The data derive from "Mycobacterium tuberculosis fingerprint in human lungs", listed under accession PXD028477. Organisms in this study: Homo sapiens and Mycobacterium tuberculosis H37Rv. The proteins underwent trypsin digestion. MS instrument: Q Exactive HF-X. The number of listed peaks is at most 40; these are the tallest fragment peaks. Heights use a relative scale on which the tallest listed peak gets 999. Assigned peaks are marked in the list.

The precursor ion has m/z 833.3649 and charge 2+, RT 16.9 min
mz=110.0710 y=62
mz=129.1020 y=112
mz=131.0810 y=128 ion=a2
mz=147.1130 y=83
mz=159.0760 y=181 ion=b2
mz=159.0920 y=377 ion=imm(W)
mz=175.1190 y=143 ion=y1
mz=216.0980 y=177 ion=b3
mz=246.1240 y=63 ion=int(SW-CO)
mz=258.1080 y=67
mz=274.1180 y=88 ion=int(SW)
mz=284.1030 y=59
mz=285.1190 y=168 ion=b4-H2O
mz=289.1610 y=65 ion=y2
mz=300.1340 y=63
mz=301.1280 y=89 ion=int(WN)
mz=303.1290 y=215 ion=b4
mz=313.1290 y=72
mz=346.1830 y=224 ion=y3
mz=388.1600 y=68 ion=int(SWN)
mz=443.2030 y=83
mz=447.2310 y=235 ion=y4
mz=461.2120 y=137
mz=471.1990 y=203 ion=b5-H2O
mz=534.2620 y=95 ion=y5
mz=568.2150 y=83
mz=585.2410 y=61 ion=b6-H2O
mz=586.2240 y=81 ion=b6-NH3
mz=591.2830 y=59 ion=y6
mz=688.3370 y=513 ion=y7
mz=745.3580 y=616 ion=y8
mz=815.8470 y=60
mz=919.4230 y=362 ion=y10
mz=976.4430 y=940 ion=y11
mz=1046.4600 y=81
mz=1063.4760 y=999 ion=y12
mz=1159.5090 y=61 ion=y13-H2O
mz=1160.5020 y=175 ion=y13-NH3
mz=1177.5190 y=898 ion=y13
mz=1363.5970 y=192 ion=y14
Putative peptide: SAGSWNSGSSGPGSTGNR
How sure: 0.99
Molecular formula: C65H100N24O28
Precursor mass error: +0.8 ppm
Matched intensity: 89%
Bond coverage: 15 of 17
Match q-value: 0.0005
Protein: Fibrinogen alpha chain (FGA, P02671)
Protein's organism: Homo sapiens
Precursor neutral mass: 1664.715 Da
Cleavage: one end was not made by the enzyme
Stretches of unproven order: S1-A2